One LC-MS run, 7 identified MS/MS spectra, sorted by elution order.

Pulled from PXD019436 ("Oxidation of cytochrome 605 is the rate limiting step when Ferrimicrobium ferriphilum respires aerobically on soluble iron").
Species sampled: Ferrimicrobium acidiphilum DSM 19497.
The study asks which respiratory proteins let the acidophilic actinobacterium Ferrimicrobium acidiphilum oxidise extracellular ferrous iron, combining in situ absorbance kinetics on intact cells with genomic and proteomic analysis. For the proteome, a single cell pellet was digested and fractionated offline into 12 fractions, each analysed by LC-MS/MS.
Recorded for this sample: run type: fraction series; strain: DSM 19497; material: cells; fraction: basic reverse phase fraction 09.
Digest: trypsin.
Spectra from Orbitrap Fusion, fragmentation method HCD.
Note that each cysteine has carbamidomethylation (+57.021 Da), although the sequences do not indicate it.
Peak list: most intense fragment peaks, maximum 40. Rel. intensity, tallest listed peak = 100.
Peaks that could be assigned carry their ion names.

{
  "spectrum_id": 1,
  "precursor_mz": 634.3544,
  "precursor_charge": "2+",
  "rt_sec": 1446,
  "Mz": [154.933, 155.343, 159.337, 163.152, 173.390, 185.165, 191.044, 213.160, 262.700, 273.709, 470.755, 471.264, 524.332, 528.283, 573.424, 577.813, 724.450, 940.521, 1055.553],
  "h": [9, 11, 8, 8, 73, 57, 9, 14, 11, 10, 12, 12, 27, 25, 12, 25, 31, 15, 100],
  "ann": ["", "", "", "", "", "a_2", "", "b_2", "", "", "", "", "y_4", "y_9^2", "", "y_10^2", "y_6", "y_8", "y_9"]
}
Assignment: LVDSETVHVLR (99%)

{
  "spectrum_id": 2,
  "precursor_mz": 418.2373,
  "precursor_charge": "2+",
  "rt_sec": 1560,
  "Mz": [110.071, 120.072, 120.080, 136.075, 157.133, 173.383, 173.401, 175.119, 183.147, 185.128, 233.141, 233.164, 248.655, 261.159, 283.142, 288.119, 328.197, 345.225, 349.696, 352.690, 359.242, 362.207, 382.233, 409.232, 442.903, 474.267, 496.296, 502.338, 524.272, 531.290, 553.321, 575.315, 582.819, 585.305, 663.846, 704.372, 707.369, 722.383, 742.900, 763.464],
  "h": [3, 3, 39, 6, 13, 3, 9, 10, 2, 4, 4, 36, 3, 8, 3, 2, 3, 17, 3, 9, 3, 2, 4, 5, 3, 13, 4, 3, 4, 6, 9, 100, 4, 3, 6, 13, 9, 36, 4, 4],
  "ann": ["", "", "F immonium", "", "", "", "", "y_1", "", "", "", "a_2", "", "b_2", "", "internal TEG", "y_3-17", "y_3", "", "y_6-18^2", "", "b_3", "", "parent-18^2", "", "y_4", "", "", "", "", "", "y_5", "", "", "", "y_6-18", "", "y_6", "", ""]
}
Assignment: LFTEGIR (98%)

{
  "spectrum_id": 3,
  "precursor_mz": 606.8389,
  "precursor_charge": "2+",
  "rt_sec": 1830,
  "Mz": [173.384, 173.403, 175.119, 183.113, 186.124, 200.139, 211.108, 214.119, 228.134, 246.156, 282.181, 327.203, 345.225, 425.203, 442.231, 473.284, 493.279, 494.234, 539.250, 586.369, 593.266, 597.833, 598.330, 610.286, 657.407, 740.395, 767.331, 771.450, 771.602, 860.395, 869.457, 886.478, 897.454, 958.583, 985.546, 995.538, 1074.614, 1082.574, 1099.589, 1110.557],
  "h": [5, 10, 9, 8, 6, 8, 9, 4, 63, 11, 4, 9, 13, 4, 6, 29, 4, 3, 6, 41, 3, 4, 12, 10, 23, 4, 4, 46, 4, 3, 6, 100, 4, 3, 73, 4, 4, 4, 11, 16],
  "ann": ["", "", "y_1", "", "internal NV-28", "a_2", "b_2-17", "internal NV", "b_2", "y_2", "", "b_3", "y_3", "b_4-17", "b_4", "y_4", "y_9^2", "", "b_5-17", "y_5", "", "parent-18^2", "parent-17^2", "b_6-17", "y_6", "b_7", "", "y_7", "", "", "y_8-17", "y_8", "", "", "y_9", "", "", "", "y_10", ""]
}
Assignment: LNVDNALQVAR (99%)

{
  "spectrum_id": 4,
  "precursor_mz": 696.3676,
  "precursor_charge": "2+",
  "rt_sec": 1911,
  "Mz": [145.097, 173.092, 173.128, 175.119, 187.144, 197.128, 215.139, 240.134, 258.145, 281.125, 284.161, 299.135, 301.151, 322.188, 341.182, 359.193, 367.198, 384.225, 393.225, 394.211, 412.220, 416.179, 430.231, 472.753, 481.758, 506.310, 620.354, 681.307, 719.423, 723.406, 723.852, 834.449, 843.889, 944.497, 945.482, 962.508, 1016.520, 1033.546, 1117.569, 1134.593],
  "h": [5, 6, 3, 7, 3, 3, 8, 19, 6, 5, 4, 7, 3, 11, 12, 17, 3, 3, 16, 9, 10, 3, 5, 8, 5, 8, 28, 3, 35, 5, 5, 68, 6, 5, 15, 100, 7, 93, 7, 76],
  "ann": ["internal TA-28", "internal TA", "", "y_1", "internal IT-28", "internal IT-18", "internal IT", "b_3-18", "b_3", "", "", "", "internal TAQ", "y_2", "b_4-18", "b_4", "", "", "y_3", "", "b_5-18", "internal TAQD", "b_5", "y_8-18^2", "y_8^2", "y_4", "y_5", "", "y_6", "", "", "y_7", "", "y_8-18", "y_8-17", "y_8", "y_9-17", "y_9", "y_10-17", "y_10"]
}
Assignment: GSITAQDVNLAFR (99%)

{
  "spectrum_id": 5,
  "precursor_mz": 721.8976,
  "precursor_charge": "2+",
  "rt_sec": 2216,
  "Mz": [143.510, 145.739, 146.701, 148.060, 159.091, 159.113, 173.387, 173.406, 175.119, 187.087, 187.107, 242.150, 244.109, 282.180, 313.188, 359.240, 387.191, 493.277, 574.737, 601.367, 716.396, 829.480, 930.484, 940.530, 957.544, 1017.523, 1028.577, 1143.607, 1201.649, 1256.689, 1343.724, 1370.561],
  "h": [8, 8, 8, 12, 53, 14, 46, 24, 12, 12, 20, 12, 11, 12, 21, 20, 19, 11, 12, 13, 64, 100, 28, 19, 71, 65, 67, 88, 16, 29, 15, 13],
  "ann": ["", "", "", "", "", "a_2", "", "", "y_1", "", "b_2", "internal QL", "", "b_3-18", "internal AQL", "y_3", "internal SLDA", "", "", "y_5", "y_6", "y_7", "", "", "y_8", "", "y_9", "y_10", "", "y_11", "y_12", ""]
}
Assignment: VSLDAQLDEIALR (99%)

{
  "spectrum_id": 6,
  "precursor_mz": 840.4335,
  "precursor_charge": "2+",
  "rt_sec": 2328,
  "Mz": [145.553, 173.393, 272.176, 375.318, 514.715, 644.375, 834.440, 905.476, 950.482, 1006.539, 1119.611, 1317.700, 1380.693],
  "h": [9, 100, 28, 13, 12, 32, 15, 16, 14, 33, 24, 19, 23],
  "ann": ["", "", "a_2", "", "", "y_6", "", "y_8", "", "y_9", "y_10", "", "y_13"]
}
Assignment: WLGGM(+15.99)LTNFPTIASR (90%)

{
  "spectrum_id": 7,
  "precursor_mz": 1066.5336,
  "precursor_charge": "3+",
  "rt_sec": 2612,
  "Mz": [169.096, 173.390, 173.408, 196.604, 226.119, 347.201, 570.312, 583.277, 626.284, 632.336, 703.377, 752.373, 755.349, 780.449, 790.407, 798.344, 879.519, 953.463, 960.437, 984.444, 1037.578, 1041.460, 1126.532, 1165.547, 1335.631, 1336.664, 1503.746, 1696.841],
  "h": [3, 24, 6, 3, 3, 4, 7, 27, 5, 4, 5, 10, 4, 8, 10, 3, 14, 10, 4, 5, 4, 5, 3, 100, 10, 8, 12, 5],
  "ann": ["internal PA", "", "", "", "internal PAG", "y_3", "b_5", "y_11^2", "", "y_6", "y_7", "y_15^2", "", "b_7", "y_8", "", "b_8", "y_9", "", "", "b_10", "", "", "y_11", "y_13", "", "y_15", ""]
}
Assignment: LVELDPIVGTELGAGDDPAGLPDYSADGITAR (90%)